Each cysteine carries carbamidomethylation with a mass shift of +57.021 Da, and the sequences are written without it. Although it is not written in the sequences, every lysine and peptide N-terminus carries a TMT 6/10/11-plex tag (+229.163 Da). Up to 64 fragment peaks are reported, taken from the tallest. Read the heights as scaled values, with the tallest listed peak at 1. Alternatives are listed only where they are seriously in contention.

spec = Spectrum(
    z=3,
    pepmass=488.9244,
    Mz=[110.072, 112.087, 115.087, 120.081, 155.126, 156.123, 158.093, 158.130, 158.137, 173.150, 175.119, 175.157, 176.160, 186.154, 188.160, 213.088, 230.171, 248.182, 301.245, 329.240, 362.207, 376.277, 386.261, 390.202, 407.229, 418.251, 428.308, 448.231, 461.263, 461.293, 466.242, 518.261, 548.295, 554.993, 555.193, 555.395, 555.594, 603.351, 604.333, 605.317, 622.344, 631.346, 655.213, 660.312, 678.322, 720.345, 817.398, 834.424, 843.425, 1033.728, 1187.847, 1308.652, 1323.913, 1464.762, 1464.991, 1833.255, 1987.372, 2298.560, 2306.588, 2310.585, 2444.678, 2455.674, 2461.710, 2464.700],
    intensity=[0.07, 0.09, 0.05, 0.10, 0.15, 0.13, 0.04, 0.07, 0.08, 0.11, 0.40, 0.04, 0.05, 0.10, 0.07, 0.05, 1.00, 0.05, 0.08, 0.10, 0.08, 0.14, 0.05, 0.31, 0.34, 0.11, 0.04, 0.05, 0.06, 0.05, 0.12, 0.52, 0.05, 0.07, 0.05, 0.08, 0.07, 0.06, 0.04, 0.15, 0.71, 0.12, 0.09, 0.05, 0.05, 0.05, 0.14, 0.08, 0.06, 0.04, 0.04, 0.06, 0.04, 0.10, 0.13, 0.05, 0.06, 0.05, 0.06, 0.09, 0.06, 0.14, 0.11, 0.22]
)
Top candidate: CQLPDGSFRR (prob. 99%)
Mods: only the fixed ones | Molecular formula: C59[13C]4H102N19[15N]O18S | Mass error: +0.5 ppm | Bonds covered: 5 of 9 | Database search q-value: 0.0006 | Source protein: U5 small nuclear ribonucleoprotein 200 kDa helicase (SNRNP200, O75643) | Position in protein: 428-437 | Measured neutral mass: 1463.751 Da
What each peak is:
- 230.171: whole tag
- 622.344: y5
- 518.261: b2
- 175.119: y1
- 390.202: b1
- 605.317: y5-NH3
- 817.398: y7-NH3
- 631.346: b3
- 1464.762: p
- 120.081: F immonium
- 112.087: R-NH3 immonium
- 362.207: a1
- 834.424: y7
- 461.263: y3-NH3
- 843.425: b5
- 603.351: a3
- 720.345: y6-NH3
- 448.231: internal GSFR
- 660.312: internal PDGSFR
- 548.295: y4-NH3
- 604.333: y5-H2O
- 158.093: y1-NH3

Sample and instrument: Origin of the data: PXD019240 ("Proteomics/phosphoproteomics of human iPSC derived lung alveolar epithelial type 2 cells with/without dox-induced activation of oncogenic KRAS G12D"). Source species: Homo sapiens. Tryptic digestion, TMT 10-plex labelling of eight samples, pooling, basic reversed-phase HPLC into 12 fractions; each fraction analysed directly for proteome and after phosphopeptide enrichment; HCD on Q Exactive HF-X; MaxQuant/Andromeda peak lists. Experimental condition: strain: iPSC line with NKX2-1 GFP and SFTPC tdTomato reporters; material: iPSC-derived alveolar epithelial type 2 cells; genotype: doxycycline-inducible KRAS G12D in AAVS1; extract: whole proteome; tmt mix: doxycycline vs vehicle. Protease for the digest: trypsin. The instrument in this experiment was Q Exactive HF-X. Charge deconvolution was applied to those fragments whose charge was readable.